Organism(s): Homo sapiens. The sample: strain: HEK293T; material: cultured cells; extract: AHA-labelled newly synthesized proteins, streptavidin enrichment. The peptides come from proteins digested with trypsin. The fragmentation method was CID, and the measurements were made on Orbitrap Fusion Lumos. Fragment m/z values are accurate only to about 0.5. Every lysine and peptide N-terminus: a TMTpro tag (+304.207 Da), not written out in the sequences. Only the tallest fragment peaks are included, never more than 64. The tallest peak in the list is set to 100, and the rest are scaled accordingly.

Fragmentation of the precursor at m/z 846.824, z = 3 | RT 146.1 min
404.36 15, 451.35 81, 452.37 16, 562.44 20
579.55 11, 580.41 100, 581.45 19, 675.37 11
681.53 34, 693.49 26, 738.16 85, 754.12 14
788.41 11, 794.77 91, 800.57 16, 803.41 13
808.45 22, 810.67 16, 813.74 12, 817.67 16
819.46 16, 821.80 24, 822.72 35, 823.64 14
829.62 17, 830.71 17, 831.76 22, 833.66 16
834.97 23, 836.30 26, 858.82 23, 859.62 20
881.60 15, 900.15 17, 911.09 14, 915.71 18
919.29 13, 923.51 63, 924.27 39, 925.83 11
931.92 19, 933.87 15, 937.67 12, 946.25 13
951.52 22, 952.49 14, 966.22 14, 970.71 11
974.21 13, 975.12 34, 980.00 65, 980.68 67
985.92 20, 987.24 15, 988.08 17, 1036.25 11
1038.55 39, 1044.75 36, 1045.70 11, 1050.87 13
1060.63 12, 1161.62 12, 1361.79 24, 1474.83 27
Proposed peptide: VYGPSTEPLLLLEEIEK (99%)
Formula: C105[13C]14H194N20[15N]4O35
Monoisotopic mass: 2537.4490 Da
Intensity explained: 48%
From protein: NEDD4-binding protein 1 (N4BP1, O75113)
Organism: Homo sapiens
Precursor neutral mass: 2537.450 Da
Order not shown by the fragments: Y2-S5, T6-E7, P8-L10
Ions assigned:
  580.41 y2
  794.77 b12^2
  738.16 b11^2
  451.35 y1
  980.00 b15^2
  923.51 b14^2
  1038.55 b7
  1044.75 b16^2
  681.53 b10^2
  1474.83 b11
  693.49 y3
  1361.79 b10
  808.45 b5
  951.52 y5
  581.45 y2 13C
  452.37 y1 13C
  404.36 b1
  952.49 y5 13C